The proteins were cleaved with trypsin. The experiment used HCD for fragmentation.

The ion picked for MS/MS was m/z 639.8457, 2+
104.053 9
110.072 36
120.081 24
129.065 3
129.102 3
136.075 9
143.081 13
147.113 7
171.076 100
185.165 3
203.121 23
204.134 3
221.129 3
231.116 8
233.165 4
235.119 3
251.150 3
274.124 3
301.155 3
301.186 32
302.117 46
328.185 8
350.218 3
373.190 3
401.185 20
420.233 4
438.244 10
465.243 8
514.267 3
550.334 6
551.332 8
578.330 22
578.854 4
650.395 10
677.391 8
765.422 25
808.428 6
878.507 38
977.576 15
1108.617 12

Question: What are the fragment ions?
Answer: 147.113 = y(1) +K | 204.134 = y(2) +G | 301.186 = y(3) +P | 438.244 = y(4) +H | 551.332 = y(5) +L | 650.395 = y(6) +V | 765.422 = y(7) +D | 878.507 = y(8) +I | 977.576 = y(9) +V | 1108.617 = y(10) +M | 171.076 = b(1) +(+42.01)-Q | 302.117 = b(2) +M | 401.185 = b(3) +V | 514.267 = b(4) +I | 129.102 = y(1)-H2O | 420.233 = y(4)-H2O | 143.081 = a(1) | 274.124 = a(2) | 373.190 = a(3) | 203.121 = int(MV-CO) | 231.116 = int(MV) | 235.119 = int(HP) | 251.150 = int(LH) | 328.185 = int(VID) | 350.218 = int(VLH) | 465.243 = int(DVLH) | 104.053 = immonium M | 110.072 = immonium H

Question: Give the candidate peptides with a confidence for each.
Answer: (+42.01)-QMVIDVLHPGK, confident, 99%

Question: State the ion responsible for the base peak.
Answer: The annotation at m/z 171.076 is b(1), which stands for the first residue (Q), charge 1+.

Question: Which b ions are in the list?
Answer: b1, b2, b3 and b4.